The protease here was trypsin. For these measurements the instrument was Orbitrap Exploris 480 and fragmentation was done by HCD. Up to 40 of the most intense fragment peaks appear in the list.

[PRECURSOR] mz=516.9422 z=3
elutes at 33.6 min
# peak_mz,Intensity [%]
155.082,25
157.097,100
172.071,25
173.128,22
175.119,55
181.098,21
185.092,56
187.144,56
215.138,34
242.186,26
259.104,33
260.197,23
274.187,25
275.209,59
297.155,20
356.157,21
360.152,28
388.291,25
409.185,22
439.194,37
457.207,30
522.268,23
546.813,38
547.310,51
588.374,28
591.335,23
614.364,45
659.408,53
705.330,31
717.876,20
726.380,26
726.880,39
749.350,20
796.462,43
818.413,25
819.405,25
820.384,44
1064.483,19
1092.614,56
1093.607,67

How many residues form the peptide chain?
Length: 15 residues.

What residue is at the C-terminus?
Residue: lysine (K).

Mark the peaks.
157.097 a2 | 172.071 int GN | 185.092 b2 | 242.186 int IK | 259.104 int SGN | 275.209 y2 | 297.155 int PAQ | 356.157 b4 | 360.152 int SGNT | 388.291 y3 | 409.185 int HAAE | 439.194 b5-H2O | 457.207 b5 | 546.813 y10^2 | 547.310 y10^2 iso1 | 588.374 y5 | 659.408 y6 | 717.876 y14-NH3^2 | 726.380 y14^2 | 726.880 y14^2 iso1 | 796.462 y7 | 1092.614 y10

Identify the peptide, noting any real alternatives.
* PSGNTPAQHAAEIKK, probability 99%

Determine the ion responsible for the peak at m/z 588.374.
m/z: 588.374 | Ion: y5 | Description: the last 5 residues (AEIKK), charge 1+

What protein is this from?
Extra-cytoplasmic Solute Receptor protein (bug, Q1LR19), residues 294 to 308.